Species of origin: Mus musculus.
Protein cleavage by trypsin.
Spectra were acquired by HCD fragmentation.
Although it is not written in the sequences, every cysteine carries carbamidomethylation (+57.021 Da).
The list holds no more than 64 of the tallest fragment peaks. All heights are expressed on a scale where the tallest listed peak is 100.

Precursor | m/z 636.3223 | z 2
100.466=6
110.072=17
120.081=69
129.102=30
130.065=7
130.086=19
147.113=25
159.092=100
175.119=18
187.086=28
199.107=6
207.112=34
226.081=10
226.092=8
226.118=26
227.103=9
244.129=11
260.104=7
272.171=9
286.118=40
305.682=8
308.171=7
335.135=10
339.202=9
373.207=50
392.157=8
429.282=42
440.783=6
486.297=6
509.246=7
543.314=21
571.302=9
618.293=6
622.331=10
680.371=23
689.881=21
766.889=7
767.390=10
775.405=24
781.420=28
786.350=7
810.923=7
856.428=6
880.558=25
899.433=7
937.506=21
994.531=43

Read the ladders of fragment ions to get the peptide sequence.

The neutral mass is 1270.630 Da for the 2+ precursor at m/z 636.3223.

y fragments, read from the C-terminus, starting with one water and one proton (19.018):
y1 147.113: +128.095 = K
y3 373.207: +226.094 = a gap consistent with E + P
y4 486.297: +113.090 = L/I
y5 543.314: +57.017 = G
y6 680.371: +137.057 = H
y7 781.420: +101.049 = T
y 937.506: +156.086 = a gap consistent with R, or G + V
y 994.531: +57.025 = G
Last y ion to whole peptide (MH+): 277.11 = a gap consistent with N + Y

The b-ion series, read from the N-terminus, with a start of 1.007 (one proton):
b 335.135: +334.128 = unidentified residues
b 392.157: +57.022 = G
b 786.350: +394.193 = unidentified residues
b 899.433: +113.083 = L/I
MH+ minus water minus the last b ion: 354.19 = unidentified residues

b 392.157 plus y 781.420 differs from the neutral mass plus two protons by 99.07 = V

Together the steps give {277.11}GGVTHGL{226.094}K, with each open stretch written as its mass. L is written for L/I.

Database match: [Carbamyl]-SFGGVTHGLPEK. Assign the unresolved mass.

277.11: [Carbamyl]-SF, 277.106 by calculation
226.094: PE, 226.095 by calculation
The peptide's calculated mass is 1270.631 Da.

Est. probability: 0.90
Assignments: y1 147.113, y3 373.207, y4 486.297, y5 543.314, y6 680.371, y7 781.420, y9 937.506, y10 994.531, y11 2+ 571.302, b3 335.135, b4 392.157, b8 786.350, b9 899.433, y1-H2O 129.102, y1-NH3 130.086, b2-H2O 260.104, PE-CO internal 199.107, PE internal 227.103, HGL internal 308.171, imm. H 110.072, imm. F 120.081